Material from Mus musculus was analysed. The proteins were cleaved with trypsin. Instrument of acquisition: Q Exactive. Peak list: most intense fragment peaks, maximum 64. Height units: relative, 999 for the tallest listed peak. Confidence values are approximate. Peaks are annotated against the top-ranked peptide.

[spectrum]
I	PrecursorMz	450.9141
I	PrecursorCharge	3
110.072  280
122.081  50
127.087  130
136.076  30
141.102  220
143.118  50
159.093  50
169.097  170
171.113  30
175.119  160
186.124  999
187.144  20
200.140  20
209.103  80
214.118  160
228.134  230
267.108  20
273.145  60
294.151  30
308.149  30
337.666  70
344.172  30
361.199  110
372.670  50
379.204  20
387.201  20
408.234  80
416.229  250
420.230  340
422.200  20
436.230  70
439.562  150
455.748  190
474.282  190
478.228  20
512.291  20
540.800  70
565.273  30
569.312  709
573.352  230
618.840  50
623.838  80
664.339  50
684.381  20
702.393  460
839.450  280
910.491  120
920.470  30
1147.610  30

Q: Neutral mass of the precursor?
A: First m/z − 1.00728, then × 3: 1349.720 Da.

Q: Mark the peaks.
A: 175.119 y1 +R, 361.199 y2 +W, 474.282 y3 +L, 573.352 y4 +V, 702.393 y5 +E, 839.450 y6 +H, 420.230 y6^2+, 910.491 y7 +A, 455.748 y7^2+, 540.800 y9^2+ +GL, 569.312 y10^2+ +G, 618.840 y11^2+ +V, 214.118 b2 +NV, 344.172 y2-17, 684.381 y5-18, 186.124 a2, 143.118 internal-GL-28, 171.113 internal-GL, 209.103 internal-AH, 228.134 internal-GGL, 267.108 internal-HE, 110.072 H immonium, 159.093 W immonium

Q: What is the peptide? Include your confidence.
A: NVGGLAHEVLWR
ID confidence: 99%

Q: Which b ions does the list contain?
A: b2.

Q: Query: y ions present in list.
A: y1, y2, y3, y4, y5, y6, y7, y9, y10 and y11.

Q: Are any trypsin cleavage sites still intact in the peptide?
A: Missed cleavages: none.